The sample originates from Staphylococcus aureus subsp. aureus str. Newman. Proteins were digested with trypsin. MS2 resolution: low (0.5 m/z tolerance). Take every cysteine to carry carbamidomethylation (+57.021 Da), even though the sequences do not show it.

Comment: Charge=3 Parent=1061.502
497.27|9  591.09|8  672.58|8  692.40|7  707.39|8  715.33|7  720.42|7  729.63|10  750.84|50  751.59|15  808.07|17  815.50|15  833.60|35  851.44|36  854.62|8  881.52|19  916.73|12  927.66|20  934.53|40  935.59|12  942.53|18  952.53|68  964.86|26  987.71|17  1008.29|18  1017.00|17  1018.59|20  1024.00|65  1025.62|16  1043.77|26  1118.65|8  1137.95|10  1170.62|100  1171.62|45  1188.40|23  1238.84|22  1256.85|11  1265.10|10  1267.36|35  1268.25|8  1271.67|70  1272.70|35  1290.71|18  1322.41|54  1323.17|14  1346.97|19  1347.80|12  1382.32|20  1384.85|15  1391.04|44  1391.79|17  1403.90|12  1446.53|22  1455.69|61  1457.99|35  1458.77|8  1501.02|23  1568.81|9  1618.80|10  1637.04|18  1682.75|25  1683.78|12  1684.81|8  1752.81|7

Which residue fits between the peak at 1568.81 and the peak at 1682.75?
Gap: 113.94 | Match: asparagine (N) | Residue mass: 114.04

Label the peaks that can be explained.
y5 (497.27); y9 (942.53); y11 (1170.62); y13 (1403.90); y14 (1501.02); y14++ (750.84); y15++ (808.07); y18++ (987.71); y20++ (1137.95); y21++ (1188.40); y22++ (1238.84); y23++ (1267.36); y25++ (1391.04); y25+++ (927.66); y26++ (1455.69); y27+++ (1024.00); b6 (707.39); b11 (1322.41); b13 (1568.81); b14 (1682.75); b25++ (1457.99); y16++ or b15-H2O++ (881.52); y11 M+1 (1171.62); b14 M+1 (1683.78)

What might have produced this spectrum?
- ICESCGTTYHLVFNPPK[Label:13C(6)15N(2)]VEGICDIDGGK[Label:13C(6)15N(2)] [99%]

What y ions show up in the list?
y5, y9, y11, y13, y14, y15, y18, y20, y21, y22, y23, y25, y26 and y27.

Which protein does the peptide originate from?
Adenylate kinase (adk, P65201), residues 129 to 156.

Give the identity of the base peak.
m/z 1170.62 is identified as y11, representing the last 11 residues (VEGICDIDGGK), charge 1+.